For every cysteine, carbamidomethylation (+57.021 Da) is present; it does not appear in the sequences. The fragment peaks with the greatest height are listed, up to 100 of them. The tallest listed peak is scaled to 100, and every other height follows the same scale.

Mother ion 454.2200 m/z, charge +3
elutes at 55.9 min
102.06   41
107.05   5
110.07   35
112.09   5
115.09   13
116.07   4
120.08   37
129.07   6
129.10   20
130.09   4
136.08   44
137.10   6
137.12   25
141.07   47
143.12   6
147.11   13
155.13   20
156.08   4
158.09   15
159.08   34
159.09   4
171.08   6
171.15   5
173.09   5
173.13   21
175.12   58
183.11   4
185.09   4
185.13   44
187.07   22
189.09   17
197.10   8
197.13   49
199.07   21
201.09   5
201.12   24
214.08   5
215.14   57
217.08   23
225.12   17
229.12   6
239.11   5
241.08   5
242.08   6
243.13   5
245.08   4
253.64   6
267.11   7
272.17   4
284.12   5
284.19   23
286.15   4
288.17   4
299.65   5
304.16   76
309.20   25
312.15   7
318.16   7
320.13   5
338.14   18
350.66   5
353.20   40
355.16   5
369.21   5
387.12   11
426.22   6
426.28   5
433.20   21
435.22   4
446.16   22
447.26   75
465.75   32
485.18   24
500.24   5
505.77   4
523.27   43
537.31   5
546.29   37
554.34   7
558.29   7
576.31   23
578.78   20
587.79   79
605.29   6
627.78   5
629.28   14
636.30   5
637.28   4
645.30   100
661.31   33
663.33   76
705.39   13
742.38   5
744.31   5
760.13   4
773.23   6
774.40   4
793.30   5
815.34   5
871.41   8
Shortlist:
#1 ADQ[+0.9840]DRLDLEER: strong
Mods: deamidation on Q3
Molecular formula: C54H89N17O24
Calculated mass: 1359.6266 Da
Backbone bonds with an ion: 10 of 10
Protein: Structural maintenance of chromosomes protein 1A (SMC1A, Q14683)
Order not fixed by the main ion series: none
Explained peaks:
645.30 y10++
587.79 y9++
304.16 y2
175.12 y1
523.27 y8++
102.06 Imm-E
546.29 y4
159.08 a2
661.31 y5
465.75 y7++
187.07 b2
433.20 y3
578.78 y9-H2O++
158.09 y1-NH3
500.24 int. DRLD
815.34 b7
636.30 y10-H2O++
112.09 Imm-R-NH3
286.15 y2-H2O
774.40 y6

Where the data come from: The sample was sourced from Homo sapiens. Sample details: material: formalin-fixed paraffin-embedded tumor tissue; clinical group: diffuse large B-cell lymphoma; mixed: patient tumor and super-SILAC cell line standard; extract: tryptic peptides, strong anion exchange fractionation. The digestion used trypsin. Ion dissociation was performed by HCD.